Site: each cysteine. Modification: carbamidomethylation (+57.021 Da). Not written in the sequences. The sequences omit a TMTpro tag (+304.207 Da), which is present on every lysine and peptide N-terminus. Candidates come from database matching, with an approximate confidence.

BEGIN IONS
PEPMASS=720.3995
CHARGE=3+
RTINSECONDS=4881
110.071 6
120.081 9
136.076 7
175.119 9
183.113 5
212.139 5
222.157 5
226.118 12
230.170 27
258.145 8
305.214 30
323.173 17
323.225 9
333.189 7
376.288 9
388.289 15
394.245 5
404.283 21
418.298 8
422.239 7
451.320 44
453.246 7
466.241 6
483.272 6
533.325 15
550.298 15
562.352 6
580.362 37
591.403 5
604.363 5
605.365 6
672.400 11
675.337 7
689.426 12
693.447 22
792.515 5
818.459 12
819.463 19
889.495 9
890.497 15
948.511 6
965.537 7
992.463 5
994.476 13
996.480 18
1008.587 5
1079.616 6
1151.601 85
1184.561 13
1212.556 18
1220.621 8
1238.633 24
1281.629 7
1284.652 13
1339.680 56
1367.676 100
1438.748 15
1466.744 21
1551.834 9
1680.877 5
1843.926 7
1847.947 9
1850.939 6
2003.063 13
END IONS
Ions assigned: y1 at 451.320; y2 at 580.362; y3 at 693.447; y4 at 792.515; y6 at 1008.587; b1 at 418.298; b3 at 689.426; b5 at 965.537; b5^2+ at 483.272; b7 at 1151.601; b8 at 1238.633; b9 at 1367.676; b10 at 1466.744; y2-18 at 562.352; b3-17 at 672.400; b4-17 at 819.463; b5-17 at 948.511; b8-18 at 1220.621; b9-18^2+ at 675.337; a9 at 1339.680; a10 at 1438.748; imm(F) at 120.081; cleaved tag at 305.214
Sequence: LRDFEADSEVIEK
Estimated confidence: probable, 95%
Explained intensity: 57%
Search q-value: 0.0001
Source protein: Utrophin (Utrn, E9Q6R7)
Residues: 1018-1030
Species: Mus musculus
Neutral mass: 2158.177 Da
Order not shown by the fragments: R2-D3, F4-E5, A6-D7

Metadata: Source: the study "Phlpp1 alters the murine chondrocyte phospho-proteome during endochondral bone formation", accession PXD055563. The sample derives from Mus musculus. Conditions of this sample: material: chondrocytes; extract: total protein (unenriched); fraction: 08. Digestion protease: trypsin. Measurements were performed with Orbitrap Fusion Lumos as the instrument.